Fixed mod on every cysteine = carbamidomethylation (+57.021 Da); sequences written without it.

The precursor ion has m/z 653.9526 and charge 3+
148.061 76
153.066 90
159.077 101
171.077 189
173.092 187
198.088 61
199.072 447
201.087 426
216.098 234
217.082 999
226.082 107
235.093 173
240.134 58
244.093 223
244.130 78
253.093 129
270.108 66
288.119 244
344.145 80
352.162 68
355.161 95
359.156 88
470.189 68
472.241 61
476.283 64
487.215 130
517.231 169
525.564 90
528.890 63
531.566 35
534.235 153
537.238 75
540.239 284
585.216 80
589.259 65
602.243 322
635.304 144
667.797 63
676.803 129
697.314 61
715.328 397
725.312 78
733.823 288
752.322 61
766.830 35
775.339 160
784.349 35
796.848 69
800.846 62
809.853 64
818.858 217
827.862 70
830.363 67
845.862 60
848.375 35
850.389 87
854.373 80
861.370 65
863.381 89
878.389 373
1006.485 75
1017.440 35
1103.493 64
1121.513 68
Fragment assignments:
y2+ 235.09
b2+ 244.09
b4+ 487.22
b5+ 602.24
b6+ 715.33
b7+ 878.39
b8+ 1006.49
b9+ 1121.51
b12++ 676.80
b13++ 733.82
b14++ 784.35
b15++ 827.86
b16++ 863.38
y2-H2O+ 217.08
y3-H2O+ 288.12
b2-H2O+ 226.08
b3-NH3+ 355.16
b4-NH3+ 470.19
b5-NH3+ 585.22
b6-H2O+ 697.31
b7-NH3+ 861.37
b9-H2O+ 1103.49
b12-H2O++ 667.80
b13-NH3++ 725.31
b14-H2O++ 775.34
b15-H2O++ 818.86
b16-H2O++ 854.37
a2+ 216.10
a7+ 850.39
int SA 159.08
int AE-CO 173.09
int AE 201.09
int KD 244.13
int DDL 344.15
int KDD 359.16
int KDDL 472.24
Putative peptide: NEKDDLYKDSSGNTSAES (confidence 0.99)
Modifications: none
Molecular formula: C78H122N22O37
Theoretical neutral mass: 1958.8341 Da
Explained intensity: 68%
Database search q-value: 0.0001

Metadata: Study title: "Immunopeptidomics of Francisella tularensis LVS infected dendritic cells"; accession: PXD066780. No protease was added before measurement. Run on Q Exactive.